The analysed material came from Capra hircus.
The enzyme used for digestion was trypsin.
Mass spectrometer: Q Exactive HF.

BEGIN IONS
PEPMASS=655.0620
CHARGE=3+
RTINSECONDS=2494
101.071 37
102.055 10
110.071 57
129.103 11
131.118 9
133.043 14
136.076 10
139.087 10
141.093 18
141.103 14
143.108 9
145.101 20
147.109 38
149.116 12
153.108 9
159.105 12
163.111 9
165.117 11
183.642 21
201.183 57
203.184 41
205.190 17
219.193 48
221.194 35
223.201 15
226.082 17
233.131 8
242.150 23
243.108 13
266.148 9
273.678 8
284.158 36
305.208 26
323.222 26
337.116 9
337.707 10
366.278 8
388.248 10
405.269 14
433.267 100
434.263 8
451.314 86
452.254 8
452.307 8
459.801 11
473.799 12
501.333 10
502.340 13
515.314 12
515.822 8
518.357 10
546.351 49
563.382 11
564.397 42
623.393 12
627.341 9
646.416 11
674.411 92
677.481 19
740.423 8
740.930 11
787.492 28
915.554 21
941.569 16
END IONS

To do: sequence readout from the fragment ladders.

The precursor sits at m/z 655.0620 with charge 3+, so the neutral mass is 1962.164 Da.

y ladder as read from the C-terminus, with water plus a proton (19.018) as the base:
y1 451.314: +432.296 = K(+304.21)
y2 564.397: +113.083 = L/I
y3 677.481: +113.084 = L/I
Final y -> MH+: 1285.69 = a stretch that the mass alone does not identify

Start at 1.007 (a proton) and follow the b series from the N-terminus:
b1 433.267: +432.260 = Q with the terminal +304.21
b2 546.351: +113.084 = L/I
b3 674.411: +128.060 = Q
b4 787.492: +113.081 = L/I
b5 915.554: +128.062 = Q

Between the cleavages of b 915.554 and y 677.481, by the precursor mass: 371.14 = a stretch that the mass alone does not identify

Result: (+304.21)-QLQLQ[371.14]LLK(+304.21), incomplete where a mass is shown. Each L may be isoleucine.

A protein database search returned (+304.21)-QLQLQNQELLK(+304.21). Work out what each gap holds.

NQE accounts for the 371.14 gap (calc. 371.144).
Peptide mass: 1962.172 Da (calculated).

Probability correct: 0.99
Assigned peaks: 101.07 is imm. Q, 102.06 is imm. E, 305.21 is cleaved tag, 405.27 is a1, 433.27 is b1, 451.31 is y1, 518.36 is a2, 546.35 is b2, 564.40 is y2, 646.42 is a3, 674.41 is b3, 677.48 is y3, 787.49 is b4, 915.55 is b5